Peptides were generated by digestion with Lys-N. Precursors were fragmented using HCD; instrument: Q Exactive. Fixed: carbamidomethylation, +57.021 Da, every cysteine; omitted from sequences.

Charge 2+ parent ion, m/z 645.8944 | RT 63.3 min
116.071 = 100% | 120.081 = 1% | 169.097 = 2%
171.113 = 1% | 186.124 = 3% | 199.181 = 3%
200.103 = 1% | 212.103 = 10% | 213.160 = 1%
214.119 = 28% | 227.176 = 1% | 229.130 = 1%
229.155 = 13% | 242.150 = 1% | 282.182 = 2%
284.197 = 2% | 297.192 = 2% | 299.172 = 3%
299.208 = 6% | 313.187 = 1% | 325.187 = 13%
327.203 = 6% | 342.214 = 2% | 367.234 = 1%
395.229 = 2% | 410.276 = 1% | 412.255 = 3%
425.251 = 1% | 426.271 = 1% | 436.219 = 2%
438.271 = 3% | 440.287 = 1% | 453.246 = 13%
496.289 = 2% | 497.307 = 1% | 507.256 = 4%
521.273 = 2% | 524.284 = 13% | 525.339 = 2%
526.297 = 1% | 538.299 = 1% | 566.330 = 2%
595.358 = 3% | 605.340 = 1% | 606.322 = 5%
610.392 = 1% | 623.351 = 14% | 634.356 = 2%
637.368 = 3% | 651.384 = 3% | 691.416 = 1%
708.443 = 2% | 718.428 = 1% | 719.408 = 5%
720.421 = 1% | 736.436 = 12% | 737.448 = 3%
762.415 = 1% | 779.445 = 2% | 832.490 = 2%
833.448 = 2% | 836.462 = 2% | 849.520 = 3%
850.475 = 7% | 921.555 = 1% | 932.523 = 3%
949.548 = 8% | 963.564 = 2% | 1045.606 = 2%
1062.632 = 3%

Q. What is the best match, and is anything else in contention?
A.
1. GGVLPNIQAVLLP: 0.99

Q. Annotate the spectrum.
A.
116.071 → y1
214.119 → b3
623.351 → internal PNIQAV
229.155 → y2
524.284 → internal PNIQA
325.187 → internal LPN
453.246 → internal PNIQ
212.103 → internal PN
949.548 → b10
850.475 → b9
299.208 → a4
327.203 → b4
412.255 → internal IQAV
651.384 → b7
186.124 → a3
438.271 → internal LPNI
932.523 → b10-NH3
299.172 → internal QAV
1062.632 → b11
199.181 → internal LL-CO
284.197 → internal AVL
833.448 → b9-NH3
634.356 → b7-NH3
1045.606 → b11-NH3
521.273 → b6-NH3
779.445 → b8
538.299 → b6
227.176 → internal LL
313.187 → internal IQA
367.234 → internal GVLP
921.555 → a10
213.160 → internal VL
242.150 → internal IQ
762.415 → b8-NH3
171.113 → internal AV
200.103 → internal QA

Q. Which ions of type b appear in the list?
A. b3, b4, b6, b7, b8, b9, b10 and b11.

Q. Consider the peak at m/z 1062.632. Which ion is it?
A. m/z 1062.632 = b11; the first 11 residues (GGVLPNIQAVL), charge 1+.

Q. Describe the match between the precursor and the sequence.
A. By calculation the m/z is 645.8926, which means an error of +2.7 ppm.

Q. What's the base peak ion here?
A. Ion: y1. m/z: 116.071. Corresponds to the last residue (P), charge 1+.